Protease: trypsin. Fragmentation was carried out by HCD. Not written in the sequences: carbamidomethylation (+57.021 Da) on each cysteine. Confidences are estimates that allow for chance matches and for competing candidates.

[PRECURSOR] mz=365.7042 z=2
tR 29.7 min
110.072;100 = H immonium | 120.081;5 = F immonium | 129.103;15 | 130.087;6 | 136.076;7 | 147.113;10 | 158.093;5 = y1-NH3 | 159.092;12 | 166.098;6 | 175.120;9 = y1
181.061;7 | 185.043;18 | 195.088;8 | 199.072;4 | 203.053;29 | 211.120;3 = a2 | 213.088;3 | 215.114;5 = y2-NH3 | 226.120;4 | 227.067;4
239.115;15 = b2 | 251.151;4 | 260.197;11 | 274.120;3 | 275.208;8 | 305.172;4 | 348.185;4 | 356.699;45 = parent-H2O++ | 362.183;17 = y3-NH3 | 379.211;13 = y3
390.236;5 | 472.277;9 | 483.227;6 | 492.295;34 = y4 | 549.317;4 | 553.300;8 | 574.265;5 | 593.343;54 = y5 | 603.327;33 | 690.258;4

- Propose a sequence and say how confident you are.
  HTIFGR (very likely)

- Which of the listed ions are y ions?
  y1, y3, y4 and y5.

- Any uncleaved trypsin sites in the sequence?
  Missed sites: 0.

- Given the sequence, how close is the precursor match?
  The calculated value is m/z 365.7034, and the resulting error is +2.2 ppm.

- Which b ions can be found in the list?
  b2.